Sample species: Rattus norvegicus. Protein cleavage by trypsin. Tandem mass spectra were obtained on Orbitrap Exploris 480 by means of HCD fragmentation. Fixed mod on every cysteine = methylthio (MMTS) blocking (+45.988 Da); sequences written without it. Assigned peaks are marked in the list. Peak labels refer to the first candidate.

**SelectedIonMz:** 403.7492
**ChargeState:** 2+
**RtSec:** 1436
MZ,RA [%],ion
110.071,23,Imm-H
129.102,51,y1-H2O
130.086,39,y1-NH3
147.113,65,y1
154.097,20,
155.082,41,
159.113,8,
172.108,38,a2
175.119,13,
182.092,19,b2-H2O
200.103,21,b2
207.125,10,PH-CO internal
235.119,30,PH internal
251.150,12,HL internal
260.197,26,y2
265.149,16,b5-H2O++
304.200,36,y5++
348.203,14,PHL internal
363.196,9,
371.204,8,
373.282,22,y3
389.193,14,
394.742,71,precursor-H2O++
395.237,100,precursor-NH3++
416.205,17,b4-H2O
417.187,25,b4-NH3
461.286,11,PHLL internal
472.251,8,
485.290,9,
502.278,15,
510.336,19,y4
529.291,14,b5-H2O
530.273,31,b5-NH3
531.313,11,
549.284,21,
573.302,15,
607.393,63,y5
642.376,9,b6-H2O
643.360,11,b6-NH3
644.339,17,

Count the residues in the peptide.
7 residues long.

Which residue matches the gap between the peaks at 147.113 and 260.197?
The interval measures 113.084 and matches leucine or isoleucine (L/I), residue mass 113.084.

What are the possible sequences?
QAPHLLK
Confidence in the match: secure
Apparently also in the isolation window: TM[Oxidation]GCLATTHSK, charge 3, m/z 404.51; its peaks: 371.204 y3, 472.251 y4, 573.302 y5, 644.339 y6